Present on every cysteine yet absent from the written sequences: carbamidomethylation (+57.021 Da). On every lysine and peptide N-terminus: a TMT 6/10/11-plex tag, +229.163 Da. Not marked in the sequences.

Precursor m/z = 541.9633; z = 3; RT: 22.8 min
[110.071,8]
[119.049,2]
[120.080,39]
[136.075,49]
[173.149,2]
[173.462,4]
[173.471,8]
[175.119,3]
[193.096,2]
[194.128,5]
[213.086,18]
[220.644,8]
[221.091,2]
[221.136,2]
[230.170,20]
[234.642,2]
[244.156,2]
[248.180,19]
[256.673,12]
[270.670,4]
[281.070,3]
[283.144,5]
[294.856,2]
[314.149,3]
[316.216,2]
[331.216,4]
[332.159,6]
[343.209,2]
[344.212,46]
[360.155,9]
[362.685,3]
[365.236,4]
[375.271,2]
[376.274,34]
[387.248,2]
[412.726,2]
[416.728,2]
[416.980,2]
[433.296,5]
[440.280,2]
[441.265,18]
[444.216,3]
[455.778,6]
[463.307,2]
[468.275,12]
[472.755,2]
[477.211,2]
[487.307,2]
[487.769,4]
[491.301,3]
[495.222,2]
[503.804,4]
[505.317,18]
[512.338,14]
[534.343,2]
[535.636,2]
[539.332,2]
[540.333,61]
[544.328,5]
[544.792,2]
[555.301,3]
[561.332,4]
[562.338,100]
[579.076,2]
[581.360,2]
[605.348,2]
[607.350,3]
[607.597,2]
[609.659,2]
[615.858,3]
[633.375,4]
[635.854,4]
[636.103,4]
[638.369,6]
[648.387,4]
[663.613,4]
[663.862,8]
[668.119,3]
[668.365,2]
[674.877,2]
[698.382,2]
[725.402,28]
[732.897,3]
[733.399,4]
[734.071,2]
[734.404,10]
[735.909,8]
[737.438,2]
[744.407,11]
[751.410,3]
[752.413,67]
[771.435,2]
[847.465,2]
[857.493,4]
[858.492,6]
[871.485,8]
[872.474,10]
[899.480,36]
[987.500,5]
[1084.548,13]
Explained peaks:
y1: 376.274
y2: 505.317
y3: 562.338
y4: 725.402
y5: 872.474
y6: 987.500
y7: 1084.548
b1: 344.212
b2: 441.265
b3: 540.333
b5: 752.413
b6: 899.480
y2-H2O: 487.307
y2-H2O++: 244.156
y3-H2O: 544.328
b5-H2O: 734.404
a1: 316.216
a3: 512.338
a6: 871.485
int YG-CO: 193.096
int PD: 213.086
int YG: 221.091
int PDF: 360.155
immonium F: 120.080
immonium Y: 136.075
whole tag: 230.170
Best match: NPVPDFYGEK (99%)
Molecular formula: C70[13C]8H116N14[15N]2O21
Calculated monoisotopic mass: 1622.8710 Da
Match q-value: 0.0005
Source protein: Presequence translocated-associated motor subunit PAM17 (CTHT_0055970, G0SC53)
Location: 235-244
Protein's organism: Chaetomium thermophilum
Residues the ladder does not order: none

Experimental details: Species: Thermochaetoides thermophila. Recorded for this sample: strain: CGMCC 3.17990; material: mycelium; medium: CCM medium; time: 3 days growth; temperature: 30, 50 and 55 °C mixed in one TMT set; fraction: 17. Cleaved with trypsin. Fragment spectra were generated by HCD and measured on Q Exactive Plus.